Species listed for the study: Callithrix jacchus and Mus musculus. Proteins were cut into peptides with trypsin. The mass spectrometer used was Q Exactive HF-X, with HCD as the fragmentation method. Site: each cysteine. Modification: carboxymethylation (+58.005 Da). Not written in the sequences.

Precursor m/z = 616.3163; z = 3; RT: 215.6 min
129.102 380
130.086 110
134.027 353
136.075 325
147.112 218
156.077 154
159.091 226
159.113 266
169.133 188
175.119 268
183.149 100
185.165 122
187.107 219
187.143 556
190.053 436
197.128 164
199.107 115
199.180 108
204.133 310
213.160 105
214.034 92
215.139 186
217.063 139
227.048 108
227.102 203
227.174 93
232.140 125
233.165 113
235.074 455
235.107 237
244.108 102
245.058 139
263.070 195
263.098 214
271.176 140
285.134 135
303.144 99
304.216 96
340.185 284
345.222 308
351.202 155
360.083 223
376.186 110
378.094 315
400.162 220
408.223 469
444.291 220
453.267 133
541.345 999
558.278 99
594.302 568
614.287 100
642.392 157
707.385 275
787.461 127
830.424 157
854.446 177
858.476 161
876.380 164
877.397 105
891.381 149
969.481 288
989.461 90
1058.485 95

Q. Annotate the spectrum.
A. 175.119 [y1], 232.140 [y2], 345.222 [y3], 444.291 [y4], 541.345 [y5], 271.176 [y5 2+], 642.392 [y6], 858.476 [y8], 215.139 [b2], 614.287 [b5], 876.380 [b7], 989.461 [b8], 197.128 [b2-H2O], 1058.485 [b9-H2O], 187.143 [a2], 376.186 [internal LDF], 400.162 [internal DFH]

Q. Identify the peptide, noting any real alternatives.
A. TLDFHFDISETPVIGR
Confidence: almost certain, 99%
Other possibilities: nothing close